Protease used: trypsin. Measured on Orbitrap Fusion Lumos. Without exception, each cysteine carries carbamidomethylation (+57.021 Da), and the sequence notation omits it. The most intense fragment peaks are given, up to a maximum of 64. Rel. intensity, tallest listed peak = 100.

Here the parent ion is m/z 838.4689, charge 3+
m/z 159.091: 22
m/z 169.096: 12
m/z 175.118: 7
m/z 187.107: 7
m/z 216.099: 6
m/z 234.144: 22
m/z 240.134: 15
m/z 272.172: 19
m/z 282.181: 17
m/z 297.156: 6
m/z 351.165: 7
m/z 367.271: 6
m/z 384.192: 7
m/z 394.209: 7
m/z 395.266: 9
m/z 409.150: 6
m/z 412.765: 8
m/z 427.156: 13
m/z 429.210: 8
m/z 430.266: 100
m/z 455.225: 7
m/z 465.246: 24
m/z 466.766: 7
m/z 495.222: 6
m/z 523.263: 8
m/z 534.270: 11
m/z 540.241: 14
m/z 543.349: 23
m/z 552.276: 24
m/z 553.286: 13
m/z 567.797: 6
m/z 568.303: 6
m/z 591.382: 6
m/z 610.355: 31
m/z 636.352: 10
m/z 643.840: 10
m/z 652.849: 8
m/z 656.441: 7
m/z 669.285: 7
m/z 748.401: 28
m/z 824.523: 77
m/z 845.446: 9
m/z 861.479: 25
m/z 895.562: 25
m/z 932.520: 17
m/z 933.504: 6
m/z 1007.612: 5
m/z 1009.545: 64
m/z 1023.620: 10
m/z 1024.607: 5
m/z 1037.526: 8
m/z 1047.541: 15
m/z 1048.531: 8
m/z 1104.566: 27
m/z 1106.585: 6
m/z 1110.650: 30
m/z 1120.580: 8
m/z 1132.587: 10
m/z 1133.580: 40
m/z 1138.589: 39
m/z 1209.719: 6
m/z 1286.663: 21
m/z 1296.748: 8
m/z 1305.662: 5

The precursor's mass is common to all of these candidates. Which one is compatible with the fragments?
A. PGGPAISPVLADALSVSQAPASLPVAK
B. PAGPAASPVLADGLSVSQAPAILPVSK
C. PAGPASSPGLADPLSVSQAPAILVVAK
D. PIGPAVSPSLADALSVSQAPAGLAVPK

PAGPAASPVLADGLSVSQAPAILPVSK, candidate B. In terms of matched b and y ions, the counts are 0 for A, 20 for B, 2 for C and 0 for D.

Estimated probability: 0.99
Assignments: 169.10 (b2) | 187.11 (int. SV) | 216.10 (int. SQ) | 234.14 (y2) | 240.13 (int. PAA) | 282.18 (int. PAI) | 297.16 (int. QAP) | 394.21 (b5) | 395.27 (int. PAIL) | 412.77 (y8++) | 430.27 (y4) | 465.25 (b6) | 534.27 (b7-H2O) | 543.35 (y5) | 552.28 (b7) | 591.38 (int. PAILPV) | 656.44 (y6) | 748.40 (b9) | 824.52 (y8) | 861.48 (b10) | 895.56 (y9) | 932.52 (b11) | 1023.62 (y10) | 1047.54 (b12) | 1104.57 (b13) | 1110.65 (y11) | 1209.72 (y12) | 1286.66 (b15-H2O) | 1296.75 (y13)